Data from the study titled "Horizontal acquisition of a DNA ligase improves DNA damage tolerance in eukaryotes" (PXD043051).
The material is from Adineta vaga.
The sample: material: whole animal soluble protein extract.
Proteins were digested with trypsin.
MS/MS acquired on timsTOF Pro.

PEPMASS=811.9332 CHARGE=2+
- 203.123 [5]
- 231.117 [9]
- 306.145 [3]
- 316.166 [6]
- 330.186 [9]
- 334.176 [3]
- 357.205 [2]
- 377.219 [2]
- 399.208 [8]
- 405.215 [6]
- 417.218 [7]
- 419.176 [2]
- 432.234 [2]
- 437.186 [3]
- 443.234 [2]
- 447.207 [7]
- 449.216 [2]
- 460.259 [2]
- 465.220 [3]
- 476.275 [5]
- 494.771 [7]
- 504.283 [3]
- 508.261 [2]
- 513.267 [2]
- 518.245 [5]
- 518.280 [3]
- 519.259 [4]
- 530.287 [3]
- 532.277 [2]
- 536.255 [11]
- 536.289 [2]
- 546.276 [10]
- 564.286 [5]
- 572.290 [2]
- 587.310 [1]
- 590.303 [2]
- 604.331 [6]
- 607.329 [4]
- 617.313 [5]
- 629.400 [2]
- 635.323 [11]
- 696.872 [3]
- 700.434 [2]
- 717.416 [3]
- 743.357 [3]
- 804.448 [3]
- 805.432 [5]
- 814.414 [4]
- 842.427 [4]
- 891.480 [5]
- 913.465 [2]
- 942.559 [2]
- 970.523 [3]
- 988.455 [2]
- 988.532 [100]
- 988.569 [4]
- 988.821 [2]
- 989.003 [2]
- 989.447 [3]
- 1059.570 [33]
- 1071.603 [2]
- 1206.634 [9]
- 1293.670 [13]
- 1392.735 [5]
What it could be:
- MVVSFAPSSLQTEVK [0.99]
Modified residues: none; Calculated monoisotopic mass: 1621.8385 Da; Mass error: +8.2 ppm; Cleavages seen: 10 of 14; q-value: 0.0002; Source protein: Elongation factor 1-alpha (XAT740_LOCUS48104, A0A816B8C7); Precursor neutral mass: 1621.852 Da; Peptide ends: one end was not made by the enzyme; Stretches of unproven order: M1-V2, T12-K15
Fragment annotation:
- a_2, 203.123
- b_2, 231.117
- SFA internal, 306.145
- FAP internal, 316.166
- b_3, 330.186
- VSF internal, 334.176
- b_4-H2O, 399.208
- VSFA internal, 405.215
- b_4, 417.218
- y_4, 476.275
- y_9 2+, 494.771
- PSSLQ internal, 513.267
- y_10 2+, 530.287
- a_5, 536.289
- b_5-H2O, 546.276
- b_5, 564.286
- y_5-NH3, 587.310
- y_5, 604.331
- a_6, 607.329
- b_6-H2O, 617.313
- b_6, 635.323
- y_13 2+, 696.872
- y_6, 717.416
- y_7, 804.448
- y_8, 891.480
- y_9-H2O, 970.523
- y_9, 988.532
- y_10, 1059.570
- y_11, 1206.634
- y_12, 1293.670
- y_13, 1392.735